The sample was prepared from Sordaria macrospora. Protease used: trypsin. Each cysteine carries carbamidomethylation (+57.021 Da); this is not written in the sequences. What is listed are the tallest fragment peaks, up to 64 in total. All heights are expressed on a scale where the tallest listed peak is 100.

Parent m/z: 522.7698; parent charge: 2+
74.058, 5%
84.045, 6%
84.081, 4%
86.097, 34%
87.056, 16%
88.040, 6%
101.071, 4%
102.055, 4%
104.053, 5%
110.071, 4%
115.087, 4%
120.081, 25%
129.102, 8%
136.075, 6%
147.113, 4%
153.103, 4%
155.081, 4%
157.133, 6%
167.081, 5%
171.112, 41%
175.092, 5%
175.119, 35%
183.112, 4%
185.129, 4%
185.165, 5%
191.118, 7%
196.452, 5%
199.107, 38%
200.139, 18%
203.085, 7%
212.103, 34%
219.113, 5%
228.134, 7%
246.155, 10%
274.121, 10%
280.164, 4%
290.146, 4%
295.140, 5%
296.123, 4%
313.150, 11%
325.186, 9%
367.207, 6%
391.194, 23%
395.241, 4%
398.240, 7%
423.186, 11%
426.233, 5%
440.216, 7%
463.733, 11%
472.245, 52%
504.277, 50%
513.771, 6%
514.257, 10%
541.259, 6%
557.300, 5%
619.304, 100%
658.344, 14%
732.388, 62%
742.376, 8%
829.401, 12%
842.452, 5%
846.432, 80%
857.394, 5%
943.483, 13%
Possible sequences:
- TPNLDLTDR: 99%
Modifications: none; Elemental formula: C43H73N13O17; Precursor mass error: +0.3 ppm; Matched intensity: 75%; Bond coverage: 8 of 8; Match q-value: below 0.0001; Observed mass: 1043.525 Da; Order taken from the database: none
Fragment ions: {"y1": 175.119, "y2": 290.146, "y3": 391.194, "y4": 504.277, "y5": 619.304, "y6": 732.388, "y7": 846.432, "y8": 943.483, "y8²⁺": 472.245, "b2": 199.107, "b3": 313.150, "b4": 426.233, "b5": 541.259, "y7-NH3": 829.401, "y8-NH3²⁺": 463.733, "b3-H2O": 295.140, "b3-NH3": 296.123, "a2": 171.112, "a4": 398.240, "precursor-NH3²⁺": 514.257, "int. NL-CO": 200.139, "int. PN": 212.103, "int. NL": 228.134, "int. PNL": 325.186, "int. PNLD": 440.216, "immonium L/I": 86.097, "immonium N": 87.056, "immonium D": 88.040}